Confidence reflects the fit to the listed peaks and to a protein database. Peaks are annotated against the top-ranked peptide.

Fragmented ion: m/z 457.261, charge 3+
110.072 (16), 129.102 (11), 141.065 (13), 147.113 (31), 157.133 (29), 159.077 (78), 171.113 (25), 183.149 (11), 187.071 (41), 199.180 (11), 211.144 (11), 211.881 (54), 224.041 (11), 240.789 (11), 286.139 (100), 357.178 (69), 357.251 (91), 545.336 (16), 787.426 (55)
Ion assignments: 147.113: y(1), 357.251: y(3), 545.336: y(5), 787.426: y(8), 187.071: b(2), 286.139: b(3), 357.178: b(4), 129.102: y(1)-H2O, 159.077: a(2), 171.113: AV internal, 183.149: PL-CO internal, 211.144: PL internal
Matches:
#1 DAVAIIGANSTPLK | confident
Molecular formula: C60H104N16O20
Calculated mass: 1368.7613 Da
Matched intensity: 79%
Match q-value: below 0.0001
Protein match: NADH dehydrogenase-like protein YjlD (yjlD, P80861)
Location: 352-365
Organism: Bacillus subtilis
Observed mass: 1368.761 Da

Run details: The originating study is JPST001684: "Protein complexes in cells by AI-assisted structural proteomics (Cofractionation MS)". In terms of species, the sample is from Bacillus subtilis subsp. subtilis str. 168. Sample conditions: strain: 168. The sample was digested using trypsin. The mass spectrometer used for acquisition was Q Exactive.